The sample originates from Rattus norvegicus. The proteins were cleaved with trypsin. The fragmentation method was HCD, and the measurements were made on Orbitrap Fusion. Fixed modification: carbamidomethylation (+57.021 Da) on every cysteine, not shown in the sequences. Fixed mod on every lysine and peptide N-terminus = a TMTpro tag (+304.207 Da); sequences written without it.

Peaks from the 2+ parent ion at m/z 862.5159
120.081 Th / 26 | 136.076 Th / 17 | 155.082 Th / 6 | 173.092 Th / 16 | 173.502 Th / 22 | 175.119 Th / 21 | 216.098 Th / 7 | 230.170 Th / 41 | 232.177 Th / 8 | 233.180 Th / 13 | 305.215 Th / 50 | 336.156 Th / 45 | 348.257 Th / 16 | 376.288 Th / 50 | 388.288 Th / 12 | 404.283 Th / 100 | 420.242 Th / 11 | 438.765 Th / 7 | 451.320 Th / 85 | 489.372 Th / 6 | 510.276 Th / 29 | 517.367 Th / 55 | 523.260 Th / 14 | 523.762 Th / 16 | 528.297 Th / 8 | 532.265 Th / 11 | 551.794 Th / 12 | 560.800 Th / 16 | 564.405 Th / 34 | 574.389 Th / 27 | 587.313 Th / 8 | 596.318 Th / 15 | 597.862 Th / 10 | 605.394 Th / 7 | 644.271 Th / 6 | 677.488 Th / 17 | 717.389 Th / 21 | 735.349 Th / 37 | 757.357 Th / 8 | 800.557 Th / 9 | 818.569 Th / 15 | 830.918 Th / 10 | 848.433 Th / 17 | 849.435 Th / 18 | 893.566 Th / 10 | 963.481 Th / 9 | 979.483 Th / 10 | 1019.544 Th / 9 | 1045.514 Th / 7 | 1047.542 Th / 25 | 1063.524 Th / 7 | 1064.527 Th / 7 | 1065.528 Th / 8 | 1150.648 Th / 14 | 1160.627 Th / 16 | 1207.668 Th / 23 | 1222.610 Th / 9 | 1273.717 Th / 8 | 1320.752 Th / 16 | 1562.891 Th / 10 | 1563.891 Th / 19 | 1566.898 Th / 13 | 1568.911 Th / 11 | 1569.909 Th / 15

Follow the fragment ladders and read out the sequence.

A neutral mass of 1723.017 Da follows from the precursor at m/z 862.5159 with charge 2+.

y series from the C-terminal end, starting value H2O + H+ (19.018):
y1 451.320: +432.302 = K(+304.21)
y2 564.405: +113.085 = L/I
y3 677.488: +113.083 = L/I
y5 893.566: +216.078 = a mass that would fit D + T, or E + S
y7 1150.648: +257.082 = a mass that would fit C(+57.02) + P, or E + Q
y8 1207.668: +57.020 = G
y9 1320.752: +113.084 = L/I
Step from the final y ion to the whole peptide (MH+): 403.27 = V with the terminal +304.21

b ladder, read from the N-terminal end, beginning with a proton (1.007):
b1 404.283: +403.276 = V with the terminal +304.21
b2 517.367: +113.084 = L/I
b3 574.389: +57.022 = G
b ion 1047.542: +473.153 = unidentified residues
b ion 1160.627: +113.085 = L/I
b ion 1273.717: +113.090 = L/I
Last b -> MH+ - H2O (whole peptide): 432.30 = K(+304.21)

That gives VLG<gap 257.082><gap 216.078>LLK; these steps do not settle the rest. Any L could be I.

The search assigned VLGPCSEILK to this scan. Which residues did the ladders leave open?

PC[Carbamidomethyl] accounts for the 257.082 gap (calc. 257.083).
SE accounts for the 216.078 gap (calc. 216.075).
Whole peptide: calculated 1723.020 Da, measured 1723.017.

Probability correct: 99%
Peak assignments: [(155.082, "internal-GP"), (305.215, "whole tag"), (376.288, "a1"), (404.283, "b1"), (451.320, "y1"), (489.372, "a2"), (517.367, "b2"), (564.405, "y2"), (574.389, "b3"), (677.488, "y3"), (893.566, "y5"), (1047.542, "b7"), (1150.648, "y7"), (1160.627, "b8"), (1207.668, "y8"), (1273.717, "b9"), (1320.752, "y9")]